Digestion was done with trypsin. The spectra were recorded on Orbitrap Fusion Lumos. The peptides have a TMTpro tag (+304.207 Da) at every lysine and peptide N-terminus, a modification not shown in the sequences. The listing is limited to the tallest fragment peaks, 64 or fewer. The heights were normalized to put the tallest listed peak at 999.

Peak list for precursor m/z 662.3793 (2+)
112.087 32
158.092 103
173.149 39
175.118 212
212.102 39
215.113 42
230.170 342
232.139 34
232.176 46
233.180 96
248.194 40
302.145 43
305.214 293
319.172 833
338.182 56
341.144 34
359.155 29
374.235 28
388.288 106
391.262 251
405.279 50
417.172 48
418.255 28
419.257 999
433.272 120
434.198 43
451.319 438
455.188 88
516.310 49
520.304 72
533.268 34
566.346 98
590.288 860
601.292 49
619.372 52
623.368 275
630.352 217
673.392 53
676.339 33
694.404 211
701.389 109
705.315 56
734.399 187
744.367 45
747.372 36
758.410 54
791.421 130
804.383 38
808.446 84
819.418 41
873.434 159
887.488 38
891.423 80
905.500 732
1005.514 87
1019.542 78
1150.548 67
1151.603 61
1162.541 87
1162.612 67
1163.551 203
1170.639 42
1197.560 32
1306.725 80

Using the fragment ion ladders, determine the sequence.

The precursor has m/z 662.3793 and charge 2+, which gives a neutral mass of 1322.744 Da.

Here is the y series, read from the C-terminus and starting from water plus a proton (19.018):
y1 451.319: +432.301 = K(+304.21)
y2 566.346: +115.027 = D
y3 623.368: +57.022 = G
y4 694.404: +71.036 = A
y5 808.446: +114.042 = N
y6 905.500: +97.054 = P
Step from the final y ion to the whole peptide (MH+): 418.25 = N with the terminal +304.21

We read the b series from the N-terminus, starting from a proton (1.007):
b1 419.257: +418.250 = N with the terminal +304.21
b2 516.310: +97.053 = P
b3 630.352: +114.042 = N
b4 701.389: +71.037 = A
b5 758.410: +57.021 = G
b6 873.434: +115.024 = D
From the last b ion to the whole peptide (MH+ - H2O): 432.31 = K(+304.21)

Peptide match NPNAGDK; calc. mass 1322.744 Da.

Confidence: 99%
Peaks accounted for: 451.319 y1; 566.346 y2; 623.368 y3; 694.404 y4; 808.446 y5; 905.500 y6; 419.257 b1; 516.310 b2; 630.352 b3; 701.389 b4; 758.410 b5; 873.434 b6; 791.421 y5-NH3; 887.488 y6-H2O; 391.262 a1; 673.392 a4; 212.102 int PN; 455.188 int PNAGD; 305.214 tag ion